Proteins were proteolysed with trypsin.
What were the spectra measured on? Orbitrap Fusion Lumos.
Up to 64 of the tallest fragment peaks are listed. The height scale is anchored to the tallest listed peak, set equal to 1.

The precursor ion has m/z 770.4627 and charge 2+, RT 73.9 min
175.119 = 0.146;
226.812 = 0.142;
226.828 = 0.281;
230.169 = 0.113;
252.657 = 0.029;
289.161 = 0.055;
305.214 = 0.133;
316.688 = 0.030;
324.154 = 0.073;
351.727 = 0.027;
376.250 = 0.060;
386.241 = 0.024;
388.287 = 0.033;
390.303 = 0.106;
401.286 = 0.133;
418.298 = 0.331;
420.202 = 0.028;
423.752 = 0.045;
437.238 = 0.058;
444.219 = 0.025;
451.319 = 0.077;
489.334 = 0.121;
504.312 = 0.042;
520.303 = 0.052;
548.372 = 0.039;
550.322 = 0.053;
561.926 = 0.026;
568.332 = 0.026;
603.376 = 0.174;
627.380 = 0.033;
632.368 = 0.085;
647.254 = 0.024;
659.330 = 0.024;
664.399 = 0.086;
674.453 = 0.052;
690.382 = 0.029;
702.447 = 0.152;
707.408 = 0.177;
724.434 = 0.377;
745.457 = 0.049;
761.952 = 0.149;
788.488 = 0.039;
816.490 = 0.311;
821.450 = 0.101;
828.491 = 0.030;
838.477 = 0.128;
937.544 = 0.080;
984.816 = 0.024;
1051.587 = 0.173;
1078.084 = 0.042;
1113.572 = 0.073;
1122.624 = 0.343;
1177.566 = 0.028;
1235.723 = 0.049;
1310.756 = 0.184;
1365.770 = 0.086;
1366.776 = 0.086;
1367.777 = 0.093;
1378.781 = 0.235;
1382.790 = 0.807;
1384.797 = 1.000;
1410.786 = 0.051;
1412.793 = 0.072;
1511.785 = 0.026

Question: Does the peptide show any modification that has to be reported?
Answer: Reportable modification: yes; a TMTpro tag on the N-terminus.

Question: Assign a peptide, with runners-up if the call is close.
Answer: [TMTpro]-LANVNPPELLR
P(correct): 99%

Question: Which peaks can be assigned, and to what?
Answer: y1 at 175.119, y3 at 401.286, y5 at 627.380, y6 at 724.434, y7 at 838.477, y8 at 937.544, y9 at 1051.587, y10 at 1122.624, b1 at 418.298, b2 at 489.334, b3 at 603.376, b4 at 702.447, b5 at 816.490, y6-NH3 at 707.408, y7-NH3 at 821.450, a1 at 390.303, a4 at 674.453, a5 at 788.488, p-NH3^2+ at 761.952, internal PPE at 324.154, internal PPEL at 437.238, internal PPELL at 550.322, whole tag at 305.214